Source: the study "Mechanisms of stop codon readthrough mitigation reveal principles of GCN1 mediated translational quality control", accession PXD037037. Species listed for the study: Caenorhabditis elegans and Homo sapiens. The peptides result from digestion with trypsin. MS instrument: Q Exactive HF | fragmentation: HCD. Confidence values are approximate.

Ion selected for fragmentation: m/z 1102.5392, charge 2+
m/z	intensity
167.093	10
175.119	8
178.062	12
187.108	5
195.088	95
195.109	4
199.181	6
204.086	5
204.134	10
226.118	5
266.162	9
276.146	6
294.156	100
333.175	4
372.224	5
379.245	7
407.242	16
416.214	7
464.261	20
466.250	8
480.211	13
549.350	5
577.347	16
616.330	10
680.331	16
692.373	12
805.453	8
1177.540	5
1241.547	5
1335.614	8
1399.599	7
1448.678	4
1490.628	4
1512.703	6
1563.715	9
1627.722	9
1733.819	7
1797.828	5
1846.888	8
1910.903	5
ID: GHVIGIDLGTTNSC[+57.0215]VSIM[+15.9949]EGK (prob. 99%)
Modified residues: carbamidomethylation on C14 and oxidation on M18 | Molecular formula: C91H154N26O33S2 | Matched intensity: 82% | Bonds covered: 12 of 20 | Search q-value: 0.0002 | Protein match: Heat shock protein hsp-6 (hsp-6, P11141) | Taxon: Caenorhabditis elegans | Neutral mass: 2203.064 Da
Peak annotations: 204.134 [y2 +GK], 333.175 [y3 +E], 480.211 [y4 +M[+15.9949]], 680.331 [y6 +SI], 1241.547 [y11], 1399.599 [y13 +GT], 1512.703 [y14 +L], 1627.722 [y15 +D], 1797.828 [y17 +GI], 1910.903 [y18 +I], 195.088 [b2 +GH], 294.156 [b3 +V], 407.242 [b4 +I], 464.261 [b5 +G], 577.347 [b6 +I], 692.373 [b7 +D], 805.453 [b8 +L], 187.108 [y2-NH3], 416.214 [y4-CH4SO], 616.330 [y6-CH4SO], 1335.614 [y13-CH4SO], 276.146 [b3-H2O], 167.093 [a2], 266.162 [a3], 379.245 [a4], 549.350 [a6]